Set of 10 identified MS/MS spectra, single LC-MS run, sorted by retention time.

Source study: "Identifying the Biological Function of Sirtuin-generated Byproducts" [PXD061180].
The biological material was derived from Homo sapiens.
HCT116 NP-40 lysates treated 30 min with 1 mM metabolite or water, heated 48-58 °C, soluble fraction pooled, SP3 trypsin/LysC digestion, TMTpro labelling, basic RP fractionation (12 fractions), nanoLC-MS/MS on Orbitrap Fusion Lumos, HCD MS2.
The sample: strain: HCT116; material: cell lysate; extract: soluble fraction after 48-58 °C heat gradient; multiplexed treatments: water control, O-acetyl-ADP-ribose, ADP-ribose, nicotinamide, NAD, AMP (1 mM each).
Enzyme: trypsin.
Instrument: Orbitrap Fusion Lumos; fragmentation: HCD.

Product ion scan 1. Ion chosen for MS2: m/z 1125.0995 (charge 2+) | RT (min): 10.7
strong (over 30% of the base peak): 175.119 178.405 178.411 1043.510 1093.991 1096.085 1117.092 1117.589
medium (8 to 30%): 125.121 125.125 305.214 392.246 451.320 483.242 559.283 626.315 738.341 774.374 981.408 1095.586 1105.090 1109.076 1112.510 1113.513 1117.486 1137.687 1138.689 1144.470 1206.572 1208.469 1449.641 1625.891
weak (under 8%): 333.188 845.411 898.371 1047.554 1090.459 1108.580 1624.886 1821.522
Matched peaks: 175.12 (y(1)+ +R), 626.32 (y(4)+ +WQH), 1112.51 (y(8)+), 1137.69 (b(4)+), 738.34 (y(5)-NH3+), 483.24 (y(7)-H2O++), 305.21 (tag ion), 1138.69 (b(4)+ 13C)
Interpretation: [+304.2071]-RK[+304.2071]EDEVEEWQHR
Assignment confidence: good, 90%
Close rivals: none

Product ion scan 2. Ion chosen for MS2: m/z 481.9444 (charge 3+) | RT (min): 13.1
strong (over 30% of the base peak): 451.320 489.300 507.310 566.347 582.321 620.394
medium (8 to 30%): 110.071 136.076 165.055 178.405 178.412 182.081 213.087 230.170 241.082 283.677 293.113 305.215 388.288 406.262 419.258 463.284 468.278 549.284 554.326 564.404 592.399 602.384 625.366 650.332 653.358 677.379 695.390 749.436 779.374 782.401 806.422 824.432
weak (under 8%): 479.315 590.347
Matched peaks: 451.32 (y(1)+ +K[+304.2071]), 566.35 (y(2)+ +D), 283.68 (y(2)++), 695.39 (y(3)+ +E), 824.43 (y(4)+ +E), 406.26 (b(1)+ +[+304.2071]-T), 507.31 (b(2)+ +T), 620.39 (b(3)+ +I), 749.44 (b(4)+ +E), 677.38 (y(3)-H2O+), 806.42 (y(4)-H2O+), 489.30 (b(2)-H2O+), 602.38 (b(3)-H2O+), 479.32 (a(2)+), 592.40 (a(3)+), 305.22 (tag ion)
Interpretation: [+304.2071]-TTIEEDK[+304.2071]
Assignment confidence: firm, 99%
Close rivals: none

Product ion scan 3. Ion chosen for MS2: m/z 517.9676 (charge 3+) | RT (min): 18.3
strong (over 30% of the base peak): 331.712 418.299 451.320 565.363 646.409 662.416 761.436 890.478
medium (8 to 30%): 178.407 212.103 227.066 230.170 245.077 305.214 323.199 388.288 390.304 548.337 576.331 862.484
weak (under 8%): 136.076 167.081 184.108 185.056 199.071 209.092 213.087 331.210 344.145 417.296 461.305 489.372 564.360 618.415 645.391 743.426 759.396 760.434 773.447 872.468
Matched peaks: 451.32 (y(1)+ +K[+304.2071]), 565.36 (y(2)+ +N), 662.42 (y(3)+ +P), 331.71 (y(3)++), 418.30 (b(1)+ +[+304.2071]-I), 646.41 (b(3)+ +VE), 761.44 (b(4)+ +D), 890.48 (b(5)+ +E), 548.34 (y(2)-NH3+), 645.39 (y(3)-NH3+), 323.20 (y(3)-NH3++), 773.45 (y(4)-H2O+), 743.43 (b(4)-H2O+), 872.47 (b(5)-H2O+), 390.30 (a(1)+), 489.37 (a(2)+), 618.42 (a(3)+), 862.48 (a(5)+), 184.11 (int. PN-CO), 212.10 (int. PN), 227.07 (int. ED-H2O), 245.08 (int. ED), 344.15 (int. VED), 305.21 (tag ion)
Interpretation: [+304.2071]-IVEDEPNK[+304.2071]
Assignment confidence: firm, 99%
Close rivals: none

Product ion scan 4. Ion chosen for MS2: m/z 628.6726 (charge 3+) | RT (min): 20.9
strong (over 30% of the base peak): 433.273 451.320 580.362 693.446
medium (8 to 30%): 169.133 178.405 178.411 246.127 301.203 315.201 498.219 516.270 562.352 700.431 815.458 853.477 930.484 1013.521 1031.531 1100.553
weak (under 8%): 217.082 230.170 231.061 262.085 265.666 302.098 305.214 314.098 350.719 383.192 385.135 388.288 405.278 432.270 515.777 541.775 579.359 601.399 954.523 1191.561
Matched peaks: 451.32 (y(1)+ +K[+304.2071]), 580.36 (y(2)+ +E), 693.45 (y(3)+ +L), 853.48 (y(4)+ +C[+57.0215]), 954.52 (y(5)+ +T), 433.27 (b(1)+ +[+304.2071]-Q), 700.43 (b(4)+ +PVA), 815.46 (b(5)+ +D), 930.48 (b(6)+ +D), 1031.53 (b(7)+ +T), 1191.56 (b(8)+ +C[+57.0215]), 562.35 (y(2)-H2O+), 1013.52 (b(7)-H2O+), 405.28 (a(1)+), 601.40 (a(3)+), 217.08 (int. DT), 231.06 (int. DD), 262.09 (int. TC[+57.0215]), 302.10 (int. ADD), 383.19 (int. PVAD), 498.22 (int. PVADD), 305.21 (tag ion)
Interpretation: [+304.2071]-QPVADDTC[+57.0215]LEK[+304.2071]
Assignment confidence: firm, 99%
Close rivals: none

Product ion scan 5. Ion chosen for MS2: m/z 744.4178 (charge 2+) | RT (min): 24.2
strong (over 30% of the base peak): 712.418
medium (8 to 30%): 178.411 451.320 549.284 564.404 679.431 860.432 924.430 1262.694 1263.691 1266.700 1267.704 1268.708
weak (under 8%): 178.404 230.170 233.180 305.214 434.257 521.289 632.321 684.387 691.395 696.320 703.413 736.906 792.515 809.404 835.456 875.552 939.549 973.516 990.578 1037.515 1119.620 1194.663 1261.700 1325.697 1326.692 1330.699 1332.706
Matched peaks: 451.32 (y(1)+ +K[+304.2071]), 564.40 (y(2)+ +I), 679.43 (y(3)+ +D), 792.52 (y(4)+ +I), 939.55 (y(5)+ +M[+15.9949]), 434.26 (b(1)+ +[+304.2071]-E), 549.28 (b(2)+ +D), 696.32 (b(3)+ +M[+15.9949]), 809.40 (b(4)+ +I), 924.43 (b(5)+ +D), 1037.52 (b(6)+ +I), 875.55 (y(5)-CH4SO+), 990.58 (y(6)-CH4SO+), 632.32 (b(3)-CH4SO+), 860.43 (b(5)-CH4SO+), 973.52 (b(6)-CH4SO+), 521.29 (a(2)+), 712.42 (precursor-CH4SO++), 305.21 (tag ion)
Interpretation: [+304.2071]-EDM[+15.9949]IDIK[+304.2071]
Assignment confidence: firm, 99%
Close rivals: none

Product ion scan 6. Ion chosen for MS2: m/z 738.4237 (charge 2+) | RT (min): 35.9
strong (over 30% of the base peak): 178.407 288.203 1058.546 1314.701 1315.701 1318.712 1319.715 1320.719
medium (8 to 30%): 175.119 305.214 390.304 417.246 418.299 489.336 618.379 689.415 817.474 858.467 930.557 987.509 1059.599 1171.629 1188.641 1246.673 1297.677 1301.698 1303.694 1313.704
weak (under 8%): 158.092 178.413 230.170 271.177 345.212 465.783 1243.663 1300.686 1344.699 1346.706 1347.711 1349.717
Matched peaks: 175.12 (y(1)+ +R), 288.20 (y(2)+ +L), 417.25 (y(3)+ +E), 858.47 (y(7)+), 987.51 (y(8)+ +E), 1058.55 (y(9)+ +A), 418.30 (b(1)+ +[+304.2071]-L), 489.34 (b(2)+ +A), 618.38 (b(3)+ +E), 689.42 (b(4)+ +A), 817.47 (b(5)+ +Q), 930.56 (b(6)+ +I), 1059.60 (b(7)+ +E), 1188.64 (b(8)+ +E), 158.09 (y(1)-NH3+), 271.18 (y(2)-NH3+), 390.30 (a(1)+), 305.21 (tag ion)
Interpretation: [+304.2071]-LAEAQIEELR
Assignment confidence: firm, 99%
Close rivals: none

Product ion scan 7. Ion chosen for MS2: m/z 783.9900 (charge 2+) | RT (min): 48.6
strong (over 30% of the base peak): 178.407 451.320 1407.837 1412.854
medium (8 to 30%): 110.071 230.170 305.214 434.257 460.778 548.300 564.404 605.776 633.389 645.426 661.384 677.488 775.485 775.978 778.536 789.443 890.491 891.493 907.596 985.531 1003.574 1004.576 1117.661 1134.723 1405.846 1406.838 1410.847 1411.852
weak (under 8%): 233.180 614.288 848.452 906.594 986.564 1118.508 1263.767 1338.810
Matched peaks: 451.32 (y(1)+ +K[+304.2071]), 564.40 (y(2)+ +L), 677.49 (y(3)+ +L), 778.54 (y(4)+ +T), 906.59 (y(5)+ +Q), 434.26 (b(1)+ +[+304.2071]-E), 548.30 (b(2)+ +N), 661.38 (b(3)+ +I), 789.44 (b(4)+ +Q), 890.49 (b(5)+ +T), 1003.57 (b(6)+ +L), 633.39 (a(3)+), 305.21 (tag ion)
Interpretation: [+304.2071]-ENIQTLLK[+304.2071]
Assignment confidence: firm, 99%
Close rivals: none

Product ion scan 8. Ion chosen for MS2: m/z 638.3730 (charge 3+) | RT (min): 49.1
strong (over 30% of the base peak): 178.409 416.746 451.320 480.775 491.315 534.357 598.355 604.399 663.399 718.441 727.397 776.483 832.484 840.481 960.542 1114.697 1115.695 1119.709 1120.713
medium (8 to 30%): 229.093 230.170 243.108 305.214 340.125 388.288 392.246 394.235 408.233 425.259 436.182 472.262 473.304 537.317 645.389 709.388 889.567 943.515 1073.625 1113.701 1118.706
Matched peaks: 451.32 (y(1)+ +K[+304.2071]), 598.36 (y(2)+ +M[+15.9949]), 727.40 (y(3)+ +E), 840.48 (y(4)+ +L), 392.25 (b(1)+ +[+304.2071]-S), 491.32 (b(2)+ +V), 604.40 (b(3)+ +L), 718.44 (b(4)+ +N), 832.48 (b(5)+ +N), 960.54 (b(6)+ +Q), 1073.63 (b(7)+ +L), 534.36 (y(2)-CH4SO+), 663.40 (y(3)-CH4SO+), 709.39 (y(3)-H2O+), 776.48 (y(4)-CH4SO+), 889.57 (y(5)-CH4SO+), 473.30 (b(2)-H2O+), 943.52 (b(6)-NH3+), 229.09 (int. NN), 243.11 (int. NQ), 305.21 (tag ion)
Interpretation: [+304.2071]-SVLNNQLLEM[+15.9949]K[+304.2071]
Assignment confidence: firm, 99%
Close rivals: none

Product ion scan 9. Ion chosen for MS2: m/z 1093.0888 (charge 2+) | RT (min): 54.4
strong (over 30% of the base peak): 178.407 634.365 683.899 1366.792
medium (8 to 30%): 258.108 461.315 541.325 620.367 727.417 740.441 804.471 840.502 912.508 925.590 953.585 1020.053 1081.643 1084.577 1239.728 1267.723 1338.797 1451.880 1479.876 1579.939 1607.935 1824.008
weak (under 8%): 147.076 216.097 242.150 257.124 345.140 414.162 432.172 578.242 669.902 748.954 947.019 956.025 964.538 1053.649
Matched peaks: 147.08 (y(1)+ +Q), 578.24 (y(5)+), 461.32 (b(1)+ +[+304.2071]-R), 727.42 (b(3)+ +HE), 840.50 (b(4)+ +I), 953.59 (b(5)+ +L), 1081.64 (b(6)+ +Q), 1267.72 (b(7)+ +W), 634.37 (b(7)++), 1366.79 (b(8)+ +V), 683.90 (b(8)++), 1479.88 (b(9)+ +L), 740.44 (b(9)++), 1607.94 (b(10)+ +Q), 804.47 (b(10)++), 1824.01 (b(12)+ +TD), 912.51 (b(12)++), 956.03 (b(13)++ +S), 1020.05 (b(14)++ +Q), 257.12 (y(2)-H2O+), 258.11 (y(2)-NH3+), 345.14 (y(3)-NH3+), 947.02 (b(13)-H2O++), 925.59 (a(5)+), 1053.65 (a(6)+), 1239.73 (a(7)+), 1338.80 (a(8)+), 1451.88 (a(9)+), 1579.94 (a(10)+), 1084.58 (precursor-NH3++), 216.10 (int. SQ), 242.15 (int. LQ), 432.17 (int. QTDS)
Interpretation: [+304.2071]-RHEILQWVLQTDSQQ
Assignment confidence: firm, 99%
Close rivals: none

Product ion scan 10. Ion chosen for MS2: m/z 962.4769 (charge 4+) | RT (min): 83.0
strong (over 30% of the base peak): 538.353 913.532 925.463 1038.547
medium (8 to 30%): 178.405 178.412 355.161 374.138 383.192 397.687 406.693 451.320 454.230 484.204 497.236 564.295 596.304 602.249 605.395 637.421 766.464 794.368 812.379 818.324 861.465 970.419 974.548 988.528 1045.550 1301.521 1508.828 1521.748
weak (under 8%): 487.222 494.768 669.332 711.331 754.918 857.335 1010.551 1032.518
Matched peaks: 451.32 (y(1)+ +K[+304.2071]), 538.35 (y(2)+ +S), 637.42 (y(3)+ +V), 766.46 (y(4)+ +E), 913.53 (y(5)+ +F), 1508.83 (y(11)+), 754.92 (y(11)++), 564.30 (b(3)+ +[+304.2071]-SGD), 711.33 (b(4)+ +M[+15.9949]), 812.38 (b(5)+ +T), 925.46 (b(6)+ +L), 1038.55 (b(7)+ +I), 1521.75 (b(11)+), 1032.52 (y(16)-H2O++), 794.37 (b(5)-H2O+), 861.47 (b(6)-CH4SO+), 974.55 (b(7)-CH4SO+), 1010.55 (a(7)+), 355.16 (int. PEQ), 374.14 (int. EPM[+15.9949]), 383.19 (int. EPGV), 484.20 (int. PEQE), 487.22 (int. PM[+15.9949]EI), 497.24 (int. PGVEN), 596.30 (int. PGVENV), 602.25 (int. PM[+15.9949]EID)
Interpretation: [+304.2071]-SGDM[+15.9949]TLIPEQEPM[+15.9949]EIDSEPGVENVFEVSK[+304.2071]
Assignment confidence: good, 90%
Close rivals: none